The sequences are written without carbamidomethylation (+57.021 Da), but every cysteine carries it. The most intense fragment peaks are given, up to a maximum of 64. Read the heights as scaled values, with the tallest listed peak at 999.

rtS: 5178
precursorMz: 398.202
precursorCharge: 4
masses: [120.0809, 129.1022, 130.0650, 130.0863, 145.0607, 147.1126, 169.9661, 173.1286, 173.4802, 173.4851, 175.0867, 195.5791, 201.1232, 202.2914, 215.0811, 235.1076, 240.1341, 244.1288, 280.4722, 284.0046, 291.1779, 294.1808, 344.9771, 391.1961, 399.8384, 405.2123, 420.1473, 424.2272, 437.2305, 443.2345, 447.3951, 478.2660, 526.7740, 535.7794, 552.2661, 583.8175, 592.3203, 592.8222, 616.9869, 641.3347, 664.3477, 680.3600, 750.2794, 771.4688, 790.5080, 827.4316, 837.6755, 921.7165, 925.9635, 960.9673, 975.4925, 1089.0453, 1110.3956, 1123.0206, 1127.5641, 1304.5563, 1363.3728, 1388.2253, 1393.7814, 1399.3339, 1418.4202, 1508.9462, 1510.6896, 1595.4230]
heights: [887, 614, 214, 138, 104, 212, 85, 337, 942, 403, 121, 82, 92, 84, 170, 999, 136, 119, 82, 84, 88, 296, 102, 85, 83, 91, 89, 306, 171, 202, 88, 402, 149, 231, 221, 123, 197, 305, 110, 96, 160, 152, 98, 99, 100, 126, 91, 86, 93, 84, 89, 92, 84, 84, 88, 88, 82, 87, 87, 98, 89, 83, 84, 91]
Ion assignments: 120.08 = imm. F; 129.10 = y1-H2O; 130.09 = y1-NH3; 145.06 = int. GS; 147.11 = y1; 173.13 = int. SL-CO; 201.12 = int. SL; 235.11 = a2; 244.13 = int. DK; 294.18 = y2; 391.20 = int. DKF; 405.21 = y3-H2O; 424.23 = y10(3+); 443.23 = y11(3+); 478.27 = y7(2+); 526.77 = y8-H2O(2+); 535.78 = y8(2+); 552.27 = y4; 592.32 = y9(2+); 664.35 = y11(2+); 680.36 = y5; 827.43 = y6
Putative IDs: {"DFGSLDKFKEEFK": "99%"}
Mods: none; Neutral mass: 1588.779 Da; Order taken from the database: D1-F2

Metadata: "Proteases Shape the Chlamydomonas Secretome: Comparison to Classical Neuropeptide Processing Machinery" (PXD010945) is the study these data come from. The sample was prepared from Chlamydomonas reinhardtii. Sample conditions: material: soluble secretome of mating gametes; extract: SDS-PAGE gel slice, tryptic digest. Peptides were generated by digestion with trypsin. Mass spectrometer: Orbitrap Fusion. Fragmentation method: HCD.